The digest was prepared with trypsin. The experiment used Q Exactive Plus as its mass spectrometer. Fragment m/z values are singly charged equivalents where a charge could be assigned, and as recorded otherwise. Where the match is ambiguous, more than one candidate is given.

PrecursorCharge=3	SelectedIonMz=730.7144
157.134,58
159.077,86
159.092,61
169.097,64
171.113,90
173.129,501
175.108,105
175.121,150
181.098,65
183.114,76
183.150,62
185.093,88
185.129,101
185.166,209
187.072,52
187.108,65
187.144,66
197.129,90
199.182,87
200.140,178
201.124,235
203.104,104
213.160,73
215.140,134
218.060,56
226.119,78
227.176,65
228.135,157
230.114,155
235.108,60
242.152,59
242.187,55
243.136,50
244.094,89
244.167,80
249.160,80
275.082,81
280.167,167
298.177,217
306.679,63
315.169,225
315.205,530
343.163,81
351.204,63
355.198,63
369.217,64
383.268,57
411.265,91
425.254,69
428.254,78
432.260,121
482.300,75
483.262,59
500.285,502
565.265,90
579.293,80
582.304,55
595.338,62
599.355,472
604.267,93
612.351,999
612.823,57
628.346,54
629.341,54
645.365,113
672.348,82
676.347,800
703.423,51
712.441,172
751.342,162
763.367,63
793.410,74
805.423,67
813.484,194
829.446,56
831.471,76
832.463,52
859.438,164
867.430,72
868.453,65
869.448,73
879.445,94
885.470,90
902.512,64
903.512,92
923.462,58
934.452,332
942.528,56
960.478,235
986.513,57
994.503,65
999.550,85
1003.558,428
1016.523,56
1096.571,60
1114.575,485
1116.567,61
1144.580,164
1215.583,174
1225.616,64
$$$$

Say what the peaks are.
{"y3 +PAK": 315.205, "y5 +GQ": 500.285, "y6 +V": 599.355, "y7 +L": 712.441, "y8 +T": 813.484, "y9 +E": 942.528, "y10 +G": 999.550, "y11 +D": 1114.575, "y13^2 +TQ": 672.348, "b2 +TT": 203.104, "y2-H2O": 200.140, "y2-NH3": 201.124, "y3-NH3": 298.177, "y4-H2O": 425.254, "y5-NH3": 483.262, "y11-H2O": 1096.571, "y12-NH3": 1225.616, "y12-H2O^2": 612.823, "b2-H2O": 185.093, "b6-H2O": 595.338, "b8-H2O": 829.446, "a2": 175.108, "PSII internal": 411.265, "PSIIA internal": 482.300, "PSIIAY internal": 645.365}

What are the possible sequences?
{"TTPSIIAYTQDGETLVGQPAK": 0.99}

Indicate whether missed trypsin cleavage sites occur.
No missed cleavages.

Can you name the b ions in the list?
b2.